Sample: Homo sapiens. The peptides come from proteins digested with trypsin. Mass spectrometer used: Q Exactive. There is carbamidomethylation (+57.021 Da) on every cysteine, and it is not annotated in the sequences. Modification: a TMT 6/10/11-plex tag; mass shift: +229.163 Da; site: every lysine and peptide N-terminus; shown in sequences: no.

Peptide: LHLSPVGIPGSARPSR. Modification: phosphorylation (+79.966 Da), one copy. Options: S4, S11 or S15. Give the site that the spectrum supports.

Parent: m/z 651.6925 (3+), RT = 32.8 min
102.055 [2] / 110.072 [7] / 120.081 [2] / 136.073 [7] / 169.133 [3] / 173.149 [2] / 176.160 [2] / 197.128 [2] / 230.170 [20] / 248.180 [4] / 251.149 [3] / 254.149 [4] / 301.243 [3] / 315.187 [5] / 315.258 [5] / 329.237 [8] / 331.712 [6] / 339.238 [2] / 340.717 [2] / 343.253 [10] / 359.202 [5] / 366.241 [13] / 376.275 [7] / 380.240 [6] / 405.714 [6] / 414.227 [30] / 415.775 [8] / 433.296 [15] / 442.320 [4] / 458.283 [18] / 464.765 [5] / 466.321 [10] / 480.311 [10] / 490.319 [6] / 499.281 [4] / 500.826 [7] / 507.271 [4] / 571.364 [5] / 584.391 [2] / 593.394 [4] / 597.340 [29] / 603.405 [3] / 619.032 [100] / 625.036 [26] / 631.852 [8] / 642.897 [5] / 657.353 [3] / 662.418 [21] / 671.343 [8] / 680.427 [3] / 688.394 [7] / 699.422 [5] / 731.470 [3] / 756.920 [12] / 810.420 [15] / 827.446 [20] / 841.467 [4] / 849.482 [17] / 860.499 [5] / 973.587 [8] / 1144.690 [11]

On the basis of y8^2+ at 414.227, y12^2+ at 597.340 and y8 at 827.446, the site that fits is S4, not S11. Ion(s) y8^2+ at 414.227, y12^2+ at 597.340 and y8 at 827.446: match for S4, no match for S15. S4 is the site: LHLS[+79.9663]PVGIPGSARPSR.

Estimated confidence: 99%
Assignments:
imm. H: 110.072
int PV-CO: 169.133
int PV: 197.128
cleaved tag: 230.170
int HL: 251.149
int PVG: 254.149
a1: 315.258
b4-H3PO4^2+: 331.712
b1: 343.253
y3: 359.202
b5-H3PO4^2+: 380.240
y8-NH3^2+: 405.714
y8^2+: 414.227
b7-H3PO4^2+: 458.283
b2: 480.311
y10^2+: 499.281
b7^2+: 507.271
b3: 593.394
y12^2+: 597.340
precursor-H3PO4^3+: 619.032
b4-H3PO4: 662.418
y14-H3PO4^2+: 688.394
y15-H3PO4^2+: 756.920
y8-NH3: 810.420
y8: 827.446